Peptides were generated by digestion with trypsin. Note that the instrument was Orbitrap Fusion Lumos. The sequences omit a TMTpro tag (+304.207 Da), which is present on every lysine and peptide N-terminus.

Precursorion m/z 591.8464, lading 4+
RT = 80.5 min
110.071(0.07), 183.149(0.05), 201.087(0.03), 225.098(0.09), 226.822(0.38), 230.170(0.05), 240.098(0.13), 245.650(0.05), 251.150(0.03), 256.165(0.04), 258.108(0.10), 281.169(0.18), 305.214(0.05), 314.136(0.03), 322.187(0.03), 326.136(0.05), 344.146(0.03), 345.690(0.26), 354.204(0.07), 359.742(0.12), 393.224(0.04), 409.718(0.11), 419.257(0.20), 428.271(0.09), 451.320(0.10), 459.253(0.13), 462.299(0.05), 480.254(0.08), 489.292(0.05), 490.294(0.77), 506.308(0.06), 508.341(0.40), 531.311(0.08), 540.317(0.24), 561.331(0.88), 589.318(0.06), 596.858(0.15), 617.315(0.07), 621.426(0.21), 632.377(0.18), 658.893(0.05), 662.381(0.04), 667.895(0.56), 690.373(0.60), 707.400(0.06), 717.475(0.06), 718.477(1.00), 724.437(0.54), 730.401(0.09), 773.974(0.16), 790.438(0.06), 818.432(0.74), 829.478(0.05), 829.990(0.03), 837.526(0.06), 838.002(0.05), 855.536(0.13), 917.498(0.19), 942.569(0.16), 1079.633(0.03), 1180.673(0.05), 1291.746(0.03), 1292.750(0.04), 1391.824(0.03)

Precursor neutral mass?
2363.356 Da, where the mass equals 4 times (m/z − 1.00728).

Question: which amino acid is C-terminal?
Lysine (K).

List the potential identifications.
NAAEQVLAALHSHPLGK
How sure: almost certain

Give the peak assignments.
718.477 y(4)
561.331 b(3)
490.294 b(2)
818.432 b(5)
690.373 b(4)
667.895 y(10)^2
724.437 y(11)^2
508.341 y(2)
540.317 y(7)^2
621.426 y(3)
419.257 b(1)
917.498 b(6)
632.377 y(9)^2
773.974 y(12)^2
942.569 y(6)
596.858 y(8)^2
855.536 y(5)
240.098 internal EQ-H2O
359.742 y(4)^2
451.320 y(1)
258.108 internal EQ
225.098 internal HS
428.271 y(5)^2
531.311 y(7)-H2O^2
110.071 H immonium
790.438 a(5)
462.299 a(2)
658.893 y(10)-H2O^2
305.214 tag ion
838.002 y(13)^2
662.381 a(4)
256.165 internal LAA
393.224 internal AALH
201.087 internal AE
251.150 internal LH
1079.633 y(7)
322.187 internal ALH